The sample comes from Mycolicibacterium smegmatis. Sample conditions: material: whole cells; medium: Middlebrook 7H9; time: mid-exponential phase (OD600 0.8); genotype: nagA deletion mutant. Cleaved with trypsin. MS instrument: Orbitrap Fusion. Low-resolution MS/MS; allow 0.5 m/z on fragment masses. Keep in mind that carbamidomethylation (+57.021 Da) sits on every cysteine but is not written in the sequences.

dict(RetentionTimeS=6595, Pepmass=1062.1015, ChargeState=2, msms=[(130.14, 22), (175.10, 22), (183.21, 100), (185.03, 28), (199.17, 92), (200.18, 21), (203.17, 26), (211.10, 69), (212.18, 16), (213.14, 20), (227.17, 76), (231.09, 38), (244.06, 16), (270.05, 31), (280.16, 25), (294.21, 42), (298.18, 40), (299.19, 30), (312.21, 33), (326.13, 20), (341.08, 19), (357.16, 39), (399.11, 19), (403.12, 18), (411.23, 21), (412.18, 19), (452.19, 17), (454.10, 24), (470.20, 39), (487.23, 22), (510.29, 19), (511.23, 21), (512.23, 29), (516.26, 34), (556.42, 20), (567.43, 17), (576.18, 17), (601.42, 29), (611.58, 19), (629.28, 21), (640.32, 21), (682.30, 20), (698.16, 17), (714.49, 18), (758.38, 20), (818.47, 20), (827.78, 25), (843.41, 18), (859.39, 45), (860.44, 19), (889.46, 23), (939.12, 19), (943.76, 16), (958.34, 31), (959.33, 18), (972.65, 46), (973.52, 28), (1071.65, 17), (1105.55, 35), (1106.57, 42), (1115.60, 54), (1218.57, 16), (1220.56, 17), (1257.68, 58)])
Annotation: 516.26 (y5); 758.38 (y7 +EI); 859.39 (y8 +T); 972.65 (y9 +I); 1071.65 (y10 +V); 1257.68 (y12 +DA); 227.17 (b2 +LI); 298.18 (b3 +A); 470.20 (b5 +GD); 567.43 (b6 +P); 130.14 (y1-NH3); 280.16 (b3-H2O); 452.19 (b5-H2O); 199.17 (a2); 270.05 (a3); 629.28 (y6 or y12++); 860.44 (y8 M+1); 973.52 (y9 M+1)
Match: LIAGDPLSVDAVITEINALAK
Certainty: near certain, 99%
PTMs: none
Error: -0.0 ppm
Bonds covered: 10 of 20
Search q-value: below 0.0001
Observed mass: 2122.188 Da
Order not shown by the fragments: G4-D5, L7-V9, D10-A11, E15-I16, N17-K21